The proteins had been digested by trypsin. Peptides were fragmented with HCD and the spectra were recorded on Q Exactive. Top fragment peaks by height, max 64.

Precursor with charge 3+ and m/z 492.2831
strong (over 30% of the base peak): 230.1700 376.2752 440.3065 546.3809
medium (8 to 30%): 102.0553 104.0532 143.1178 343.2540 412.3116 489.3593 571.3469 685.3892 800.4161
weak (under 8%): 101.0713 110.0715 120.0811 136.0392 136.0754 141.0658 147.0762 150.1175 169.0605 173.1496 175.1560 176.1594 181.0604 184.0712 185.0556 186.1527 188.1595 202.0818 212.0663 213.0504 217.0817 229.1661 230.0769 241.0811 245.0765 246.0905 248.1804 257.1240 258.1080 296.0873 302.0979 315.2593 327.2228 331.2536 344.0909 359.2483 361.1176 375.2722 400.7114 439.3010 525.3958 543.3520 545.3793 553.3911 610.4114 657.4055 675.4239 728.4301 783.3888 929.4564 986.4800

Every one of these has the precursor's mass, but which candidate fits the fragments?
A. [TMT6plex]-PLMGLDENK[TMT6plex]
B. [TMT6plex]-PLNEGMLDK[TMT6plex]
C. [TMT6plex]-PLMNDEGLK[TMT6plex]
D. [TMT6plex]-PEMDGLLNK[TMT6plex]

C; [TMT6plex]-PLMNDEGLK[TMT6plex].

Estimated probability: 99%
Fragment ions: {"imm(E)": 102.0553, "imm(M)": 104.0532, "ND-CO internal": 202.0818, "DE-CO internal": 217.0817, "ND internal": 230.0769, "whole tag": 230.1700, "DE internal": 245.0765, "MN internal": 246.0905, "DEG internal": 302.0979, "b1": 327.2228, "y1-NH3": 359.2483, "MND internal": 361.1176, "y1": 376.2752, "a2": 412.3116, "b2": 440.3065, "y2": 489.3593, "a3": 543.3520, "y3": 546.3809, "b3": 571.3469, "y4": 675.4239, "b4": 685.3892, "b5-NH3": 783.3888, "b5": 800.4161, "b6": 929.4564, "b7": 986.4800}